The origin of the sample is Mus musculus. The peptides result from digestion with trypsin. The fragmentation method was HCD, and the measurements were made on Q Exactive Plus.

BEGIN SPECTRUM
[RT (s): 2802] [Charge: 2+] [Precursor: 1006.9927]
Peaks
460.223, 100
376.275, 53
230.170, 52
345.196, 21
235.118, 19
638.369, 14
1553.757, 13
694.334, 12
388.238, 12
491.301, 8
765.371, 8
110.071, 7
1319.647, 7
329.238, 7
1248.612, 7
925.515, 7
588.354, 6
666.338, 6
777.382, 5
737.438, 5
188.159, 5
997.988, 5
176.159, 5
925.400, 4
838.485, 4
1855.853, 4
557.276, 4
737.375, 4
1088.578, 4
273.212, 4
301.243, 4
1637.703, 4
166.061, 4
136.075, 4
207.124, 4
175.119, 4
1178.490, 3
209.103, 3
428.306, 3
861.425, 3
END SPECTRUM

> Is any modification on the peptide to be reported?
Yes. The peptide carries the following: a TMT 6/10/11-plex tag on the N-terminus, carbamidomethylation on C6 and a TMT 6/10/11-plex tag on K13.

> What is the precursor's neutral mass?
From (m/z − 1.00728) × 2 we get 2011.971 Da.

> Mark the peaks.
m/z 376.28: y(1)+ +K(tmt)
m/z 491.30: y(2)+ +D
m/z 638.37: y(3)+ +F
m/z 737.44: y(4)+ +V
m/z 838.49: y(5)+ +T
m/z 925.52: y(6)+ +S
m/z 1088.58: y(7)+ +Y
m/z 1248.61: y(8)+ +C(cam)
m/z 1319.65: y(9)+ +A
m/z 1553.76: y(11)+ +PH
m/z 777.38: y(11)++
m/z 345.20: b(1)+ +(tmt)-D
m/z 460.22: b(2)+ +D
m/z 557.28: b(3)+ +P
m/z 694.33: b(4)+ +H
m/z 765.37: b(5)+ +A
m/z 925.40: b(6)+ +C(cam)
m/z 1637.70: b(12)+
m/z 666.34: a(4)+
m/z 737.38: a(5)+
m/z 997.99: precursor-H2O++
m/z 207.12: int PH-CO
m/z 209.10: int HA
m/z 235.12: int PH
m/z 110.07: immonium H
m/z 136.08: immonium Y
m/z 230.17: tag ion

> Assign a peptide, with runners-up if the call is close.
- (tmt)-DDPHAC(cam)YSTVFDK(tmt) | 99%

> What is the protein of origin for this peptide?
Albumin (ALB, P02769, Bos taurus), residues 387 to 399.

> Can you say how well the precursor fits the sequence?
We calculate m/z 1006.9930, so the error is -0.3 ppm.